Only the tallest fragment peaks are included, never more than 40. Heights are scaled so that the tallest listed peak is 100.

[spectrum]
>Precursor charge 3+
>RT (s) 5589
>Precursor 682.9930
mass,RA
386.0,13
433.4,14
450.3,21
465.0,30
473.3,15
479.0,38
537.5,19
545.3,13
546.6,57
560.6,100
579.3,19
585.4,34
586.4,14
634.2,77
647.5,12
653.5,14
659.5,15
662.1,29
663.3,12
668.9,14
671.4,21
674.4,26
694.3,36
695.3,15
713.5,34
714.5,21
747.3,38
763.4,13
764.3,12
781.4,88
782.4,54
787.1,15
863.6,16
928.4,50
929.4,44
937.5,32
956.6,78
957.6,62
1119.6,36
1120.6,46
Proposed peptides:
1. (tmt)-ELIQGGEYFSDEQM(ox)R: 0.99
PTMs: a TMT 6/10/11-plex tag on the N-terminus and oxidation on M14
Precursor error: +0.2 ppm
Explained intensity: 63%
Cleavages seen: 10 of 14
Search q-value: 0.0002
From protein: Coiled-coil domain-containing protein 97 (CCDC97, Q96F63)
Residues: 164-178
Precursor neutral mass: 2045.957 Da
Labelled peaks: {"386.0": "b5^2", "450.3": "y3", "465.0": "y7^2", "479.0": "b7^2", "546.6": "y8^2", "560.6": "b8^2", "579.3": "y4", "585.4": "b3", "586.4": "b3 13C", "634.2": "b9^2", "694.3": "y5", "695.3": "y5 13C", "713.5": "b4", "763.4": "y6-H2O", "781.4": "y6", "782.4": "y6 13C", "863.6": "b13^2", "928.4": "y7", "956.6": "b7", "1119.6": "b8"}

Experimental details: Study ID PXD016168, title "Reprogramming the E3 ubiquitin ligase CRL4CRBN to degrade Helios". Species of origin: Homo sapiens. The sample: run type: fraction series; strain: Jurkat; material: cells; health: T-cell acute lymphoblastic leukemia cell line; time: 4 hours; tmt channels: vehicle (DMSO) x3, ALV1 1 µM, ALV2 1 µM; fraction: 24. Protease used: trypsin. These are CID spectra acquired on Orbitrap Fusion Lumos. Fragment masses are of low resolution, good to about 0.5 m/z.